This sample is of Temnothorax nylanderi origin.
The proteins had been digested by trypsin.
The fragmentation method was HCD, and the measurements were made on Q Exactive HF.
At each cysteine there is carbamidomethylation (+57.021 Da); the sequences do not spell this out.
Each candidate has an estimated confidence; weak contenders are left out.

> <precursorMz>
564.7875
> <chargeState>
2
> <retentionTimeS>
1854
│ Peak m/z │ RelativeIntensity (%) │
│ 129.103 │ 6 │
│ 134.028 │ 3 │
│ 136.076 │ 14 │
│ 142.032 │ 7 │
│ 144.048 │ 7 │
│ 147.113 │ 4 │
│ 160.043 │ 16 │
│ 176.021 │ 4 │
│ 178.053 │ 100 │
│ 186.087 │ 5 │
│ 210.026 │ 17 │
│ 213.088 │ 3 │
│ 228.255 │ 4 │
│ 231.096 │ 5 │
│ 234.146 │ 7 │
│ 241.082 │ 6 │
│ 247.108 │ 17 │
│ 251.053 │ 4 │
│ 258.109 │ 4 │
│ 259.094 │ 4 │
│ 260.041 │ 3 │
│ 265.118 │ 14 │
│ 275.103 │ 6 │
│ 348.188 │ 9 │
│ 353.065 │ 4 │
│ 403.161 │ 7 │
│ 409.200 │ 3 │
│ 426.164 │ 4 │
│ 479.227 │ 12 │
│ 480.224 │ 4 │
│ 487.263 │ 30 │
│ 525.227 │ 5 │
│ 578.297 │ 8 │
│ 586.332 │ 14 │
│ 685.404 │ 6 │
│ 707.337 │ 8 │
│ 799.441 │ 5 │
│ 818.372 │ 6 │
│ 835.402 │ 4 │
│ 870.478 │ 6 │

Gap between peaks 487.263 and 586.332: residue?
Subtraction gives 99.069, which matches the residue mass of valine (V) (99.068).

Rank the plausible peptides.
* EEANVVPAGSR | 0.99

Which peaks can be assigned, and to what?
487.263 = y(5); 586.332 = y(6); 685.404 = y(7); 799.441 = y(8); 870.478 = y(9); 259.094 = b(2); 241.082 = b(2)-H2O; 426.164 = b(4)-H2O; 525.227 = b(5)-H2O; 231.096 = a(2)
Another precursor seems to contribute: EYQEVMNSK, charge 2, m/z 564.26; its peaks: 147.113 = y(1); 234.146 = y(2); 348.188 = y(3); 479.227 = y(4); 578.297 = y(5); 707.337 = y(6); 835.402 = y(7)